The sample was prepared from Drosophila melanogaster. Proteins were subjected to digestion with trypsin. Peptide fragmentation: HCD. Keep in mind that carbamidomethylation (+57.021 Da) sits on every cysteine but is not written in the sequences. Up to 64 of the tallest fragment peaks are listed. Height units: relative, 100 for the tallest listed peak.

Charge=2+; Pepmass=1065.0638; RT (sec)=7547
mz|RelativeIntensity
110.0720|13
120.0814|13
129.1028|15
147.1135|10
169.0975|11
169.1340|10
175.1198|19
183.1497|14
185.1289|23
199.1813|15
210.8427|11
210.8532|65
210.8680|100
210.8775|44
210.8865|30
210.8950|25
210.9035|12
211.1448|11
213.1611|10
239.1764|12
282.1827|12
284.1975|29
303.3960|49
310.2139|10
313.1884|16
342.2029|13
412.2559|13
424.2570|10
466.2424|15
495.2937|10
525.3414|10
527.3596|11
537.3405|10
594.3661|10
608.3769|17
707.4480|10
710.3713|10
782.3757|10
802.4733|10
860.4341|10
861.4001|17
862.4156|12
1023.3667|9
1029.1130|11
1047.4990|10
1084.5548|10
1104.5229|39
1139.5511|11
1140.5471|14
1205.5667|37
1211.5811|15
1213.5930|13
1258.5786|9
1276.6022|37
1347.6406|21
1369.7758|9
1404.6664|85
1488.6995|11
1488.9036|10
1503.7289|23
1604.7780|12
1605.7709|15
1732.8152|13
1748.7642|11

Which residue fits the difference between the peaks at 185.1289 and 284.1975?
A gap of 99.0686 fits valine (V), residue mass 99.0684.

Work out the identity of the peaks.
175.1198 y(1)+; 185.1289 b(2)+; 284.1975 b(3)+; 466.2424 y(3)+; 525.3414 b(6)+; 608.3769 b(7)-H2O+; 707.4480 b(8)-H2O+; 861.4001 y(6)+; 1047.4990 y(8)+; 1104.5229 y(9)+; 1205.5667 y(10)+; 1276.6022 y(11)+; 1347.6406 y(12)+; 1404.6664 y(13)+; 1503.7289 y(14)+; 1604.7780 y(15)+; 1605.7709 y(15)+ iso1

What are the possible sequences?
- LAVLGATVGAATGSVYTMYQR: near certain

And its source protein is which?
Su(P) protein (mPges2, O77287), residues 63 to 83.

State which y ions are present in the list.
y1, y3, y6, y8, y9, y10, y11, y12, y13, y14 and y15.

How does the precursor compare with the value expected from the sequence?
Using the theoretical m/z of 1065.0566, one obtains an error of +6.7 ppm.

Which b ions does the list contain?
b2, b3 and b6.